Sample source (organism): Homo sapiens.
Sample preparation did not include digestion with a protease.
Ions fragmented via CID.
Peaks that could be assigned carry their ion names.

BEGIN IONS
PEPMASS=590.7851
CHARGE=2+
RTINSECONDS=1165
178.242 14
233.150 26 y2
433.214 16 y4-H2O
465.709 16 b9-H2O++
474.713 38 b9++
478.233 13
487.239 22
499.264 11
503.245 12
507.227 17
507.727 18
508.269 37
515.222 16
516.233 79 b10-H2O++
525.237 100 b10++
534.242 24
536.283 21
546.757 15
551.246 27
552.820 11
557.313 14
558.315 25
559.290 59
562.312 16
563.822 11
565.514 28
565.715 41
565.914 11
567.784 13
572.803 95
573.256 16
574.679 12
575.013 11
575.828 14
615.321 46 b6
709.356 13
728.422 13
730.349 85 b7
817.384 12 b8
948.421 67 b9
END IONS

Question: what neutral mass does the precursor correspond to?
The calculation (m/z − 1.00728) × 2 returns 1179.556 Da.

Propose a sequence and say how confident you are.
GRKGTDDSMTL - 99%

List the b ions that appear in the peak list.
b6, b7, b8, b9 and b10.

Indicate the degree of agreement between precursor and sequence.
Expected m/z 590.7850; deviation +0.2 ppm.